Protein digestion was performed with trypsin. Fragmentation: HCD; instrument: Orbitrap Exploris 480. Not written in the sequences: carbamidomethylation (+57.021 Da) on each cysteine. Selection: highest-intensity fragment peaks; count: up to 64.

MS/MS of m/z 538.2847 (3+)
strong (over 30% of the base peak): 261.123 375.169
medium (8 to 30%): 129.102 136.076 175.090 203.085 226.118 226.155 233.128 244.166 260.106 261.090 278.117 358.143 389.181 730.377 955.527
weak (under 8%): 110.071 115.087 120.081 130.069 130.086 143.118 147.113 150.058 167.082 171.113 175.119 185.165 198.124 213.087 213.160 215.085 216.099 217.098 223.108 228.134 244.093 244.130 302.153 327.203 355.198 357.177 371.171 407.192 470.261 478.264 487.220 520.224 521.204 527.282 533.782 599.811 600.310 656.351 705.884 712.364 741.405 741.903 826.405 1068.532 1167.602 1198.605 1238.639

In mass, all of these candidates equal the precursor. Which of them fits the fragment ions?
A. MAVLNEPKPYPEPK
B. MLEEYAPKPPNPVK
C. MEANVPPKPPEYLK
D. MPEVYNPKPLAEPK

A, i.e. MAVLNEPKPYPEPK.

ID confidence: 99%
Matched peaks:
ion	m/z
y1 +K	147.113
y2 +P	244.166
y4 +PE	470.261
y6 +PY	730.377
y8 +PK	955.527
y8++	478.264
y10 +NE	1198.605
y10++	599.811
y11++ +L	656.351
y12++ +V	705.884
y13++ +A	741.405
b2 +MA	203.085
b3 +V	302.153
y1-H2O	129.102
y1-NH3	130.086
y2-H2O	226.155
y3-H2O	355.198
y6-H2O	712.364
y6-NH3++	357.177
y9-H2O++	533.782
a2	175.090
int(VLN)	327.203
int(PYPE)	487.220
immonium Y	136.076
y10++ 13C	600.310
y13++ 13C	741.903